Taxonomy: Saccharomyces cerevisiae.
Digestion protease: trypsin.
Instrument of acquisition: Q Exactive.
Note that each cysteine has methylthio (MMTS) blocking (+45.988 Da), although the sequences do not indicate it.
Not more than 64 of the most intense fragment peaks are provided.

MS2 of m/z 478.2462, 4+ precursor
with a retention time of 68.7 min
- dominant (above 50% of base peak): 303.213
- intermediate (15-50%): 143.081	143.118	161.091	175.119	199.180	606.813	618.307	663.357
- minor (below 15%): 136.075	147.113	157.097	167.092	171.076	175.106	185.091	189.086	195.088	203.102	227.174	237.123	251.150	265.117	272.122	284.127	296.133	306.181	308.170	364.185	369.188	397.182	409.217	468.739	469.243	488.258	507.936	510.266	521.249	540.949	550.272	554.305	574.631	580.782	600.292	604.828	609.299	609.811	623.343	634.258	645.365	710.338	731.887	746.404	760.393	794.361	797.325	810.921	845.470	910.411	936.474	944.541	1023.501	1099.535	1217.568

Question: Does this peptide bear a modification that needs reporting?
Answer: Yes. Modification(s): methylation on K10.

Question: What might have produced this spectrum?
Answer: STTTGHLIYK(me)CGGIDKR [high, 90%]

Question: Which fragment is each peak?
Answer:
175.119	y1
303.213	y2
645.365	y6
794.361	y7
936.474	y8
468.739	y8²⁺
1099.535	y9
550.272	y9²⁺
606.813	y10²⁺
663.357	y11²⁺
731.887	y12²⁺
488.258	y12³⁺
760.393	y13²⁺
810.921	y14²⁺
540.949	y14³⁺
574.631	y15³⁺
189.086	b2
171.076	b2-H2O
272.122	b3-H2O
284.127	b6-H2O²⁺
161.091	a2
167.092	internal GH-CO
175.106	internal TT-CO
185.091	internal TT-H2O
195.088	internal GH
199.180	internal LI-CO
203.102	internal TT
227.174	internal LI
251.150	internal HL
296.133	internal TGH
306.181	internal YK(me)
308.170	internal GHL
397.182	internal TTGH
409.217	internal TGHL
136.075	Imm-Y

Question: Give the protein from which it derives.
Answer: Elongation factor 1-alpha (TEF1, P02994), residues 21 to 37.

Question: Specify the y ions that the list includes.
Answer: y1, y2, y6, y7, y8, y9, y10, y11, y12, y13, y14 and y15.

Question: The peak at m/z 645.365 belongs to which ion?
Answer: The signal at m/z 645.365 is annotated y6: the last 6 residues (GGIDKR), charge 1+.

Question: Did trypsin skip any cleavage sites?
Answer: 1, located after K16.